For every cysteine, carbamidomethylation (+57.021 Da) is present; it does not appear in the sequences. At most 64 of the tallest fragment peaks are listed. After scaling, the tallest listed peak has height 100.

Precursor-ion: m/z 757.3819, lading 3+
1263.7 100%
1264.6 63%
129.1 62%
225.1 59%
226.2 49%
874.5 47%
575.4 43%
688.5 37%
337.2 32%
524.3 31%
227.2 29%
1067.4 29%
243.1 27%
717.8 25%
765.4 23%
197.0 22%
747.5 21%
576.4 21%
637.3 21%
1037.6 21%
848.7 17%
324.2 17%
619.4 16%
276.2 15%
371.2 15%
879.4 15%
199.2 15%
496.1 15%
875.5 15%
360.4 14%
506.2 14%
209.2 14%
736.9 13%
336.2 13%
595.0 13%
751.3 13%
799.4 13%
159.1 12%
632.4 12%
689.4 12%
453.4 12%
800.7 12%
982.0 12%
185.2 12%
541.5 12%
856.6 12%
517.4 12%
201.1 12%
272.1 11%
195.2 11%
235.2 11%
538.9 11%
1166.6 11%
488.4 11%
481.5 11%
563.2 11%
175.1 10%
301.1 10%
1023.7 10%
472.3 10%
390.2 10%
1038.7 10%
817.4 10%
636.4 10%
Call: HSVAELQNKPEYWLSQQGR 99%
Mods: none
Chemical formula: C100H152N30O31
Matched intensity: 55%
Bond coverage: 16 of 18
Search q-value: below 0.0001
Order not fixed by the main ion series: A4-E5, Q17-G18
Interpreted peaks: 159.1 = W immonium | 175.1 = y1 | 225.1 = b2 | 324.2 = b3 | 360.4 = y3 | 488.4 = y4 | 506.2 = b5-H2O | 524.3 = b5 | 575.4 = y5 | 576.4 = y5 M+1 | 619.4 = b6-H2O | 632.4 = y10++ | 637.3 = b6 | 688.5 = y6 | 689.4 = y6 M+1 | 747.5 = b7-H2O | 765.4 = b7 | 817.4 = y13++ | 848.7 = b14++ | 874.5 = y7 | 875.5 = y7 M+1 | 879.4 = b8 | 1023.7 = y17++ | 1037.6 = y8 | 1038.7 = y8 M+1 | 1067.4 = y18++ | 1166.6 = y9 | 1263.7 = y10 | 1264.6 = y10 M+1

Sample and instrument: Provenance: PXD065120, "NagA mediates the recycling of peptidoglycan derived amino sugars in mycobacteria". The material is from Mycolicibacterium smegmatis. Recorded for this sample: material: whole cells; medium: Middlebrook 7H9; time: mid-exponential phase (OD600 0.8); genotype: wild type. The proteins had been digested by trypsin. The measurements were made on Orbitrap Fusion. Fragment m/z values are accurate only to about 0.5.